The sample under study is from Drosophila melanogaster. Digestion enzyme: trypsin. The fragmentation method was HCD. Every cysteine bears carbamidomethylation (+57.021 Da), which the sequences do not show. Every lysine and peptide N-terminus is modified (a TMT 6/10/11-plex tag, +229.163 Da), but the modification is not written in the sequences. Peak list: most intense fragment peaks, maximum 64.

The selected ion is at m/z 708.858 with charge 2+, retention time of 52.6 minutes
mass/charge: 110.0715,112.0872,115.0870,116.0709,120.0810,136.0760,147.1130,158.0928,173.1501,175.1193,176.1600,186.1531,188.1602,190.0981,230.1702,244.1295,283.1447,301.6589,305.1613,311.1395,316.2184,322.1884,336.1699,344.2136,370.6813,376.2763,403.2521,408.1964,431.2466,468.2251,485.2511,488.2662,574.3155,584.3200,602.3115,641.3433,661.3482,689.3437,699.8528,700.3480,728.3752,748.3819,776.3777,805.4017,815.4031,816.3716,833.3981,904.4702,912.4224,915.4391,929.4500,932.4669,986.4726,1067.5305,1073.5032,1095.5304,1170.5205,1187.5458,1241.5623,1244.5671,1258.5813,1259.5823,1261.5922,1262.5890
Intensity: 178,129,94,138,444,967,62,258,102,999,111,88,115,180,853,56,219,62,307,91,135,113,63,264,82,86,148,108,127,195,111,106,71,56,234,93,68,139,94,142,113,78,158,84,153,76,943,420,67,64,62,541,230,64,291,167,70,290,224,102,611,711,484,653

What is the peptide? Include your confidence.
NSGNSSGVYFR
Certainty: high, 99%
Next best: none

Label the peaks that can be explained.
112.0872 = imm R-NH3 | 120.0810 = imm F | 136.0760 = imm Y | 158.0928 = y1-NH3 | 175.1193 = y1 | 230.1702 = tag ion | 244.1295 = int SGV | 283.1447 = int YF-CO | 305.1613 = y2-NH3 | 311.1395 = int YF | 316.2184 = a1 | 322.1884 = y2 | 344.2136 = b1 | 403.2521 = a2 | 431.2466 = b2 | 468.2251 = y3-NH3 | 485.2511 = y3 | 488.2662 = b3 | 574.3155 = a4 | 584.3200 = y4 | 602.3115 = b4 | 641.3433 = y5 | 661.3482 = a5 | 689.3437 = b5 | 699.8528 = p-H2O++ | 700.3480 = p-NH3++ | 728.3752 = y6 | 748.3819 = a6 | 776.3777 = b6 | 805.4017 = a7 | 815.4031 = y7 | 816.3716 = b7-NH3 | 833.3981 = b7 | 904.4702 = a8 | 912.4224 = y8-NH3 | 915.4391 = b8-NH3 | 929.4500 = y8 | 932.4669 = b8 | 986.4726 = y9 | 1067.5305 = a9 | 1073.5032 = y10 | 1095.5304 = b9

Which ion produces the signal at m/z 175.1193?
Identity of m/z 175.1193: y1 - the last residue (R), charge 1+.